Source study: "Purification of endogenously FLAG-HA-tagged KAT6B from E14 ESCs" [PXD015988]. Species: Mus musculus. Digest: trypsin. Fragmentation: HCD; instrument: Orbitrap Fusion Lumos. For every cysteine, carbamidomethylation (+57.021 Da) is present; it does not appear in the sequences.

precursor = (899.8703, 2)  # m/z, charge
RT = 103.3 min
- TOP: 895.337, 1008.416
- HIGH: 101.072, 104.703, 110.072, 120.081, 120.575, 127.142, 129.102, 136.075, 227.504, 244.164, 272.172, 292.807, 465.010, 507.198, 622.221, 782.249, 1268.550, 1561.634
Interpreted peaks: y4 = 507.20, y5 = 622.22, y6 = 782.25, y7 = 895.34, y8 = 1008.42, immonium F = 120.08
First choice: GDNDEFLLLCDGCDR [90%]
Modified residues: only the fixed ones | Theoretical neutral mass: 1797.7298 Da | Explained intensity: 50% | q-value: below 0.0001 | Protein's organism: Mus musculus | Observed mass: 1797.726 Da | Stretches of unproven order: G1-L7, G12-R15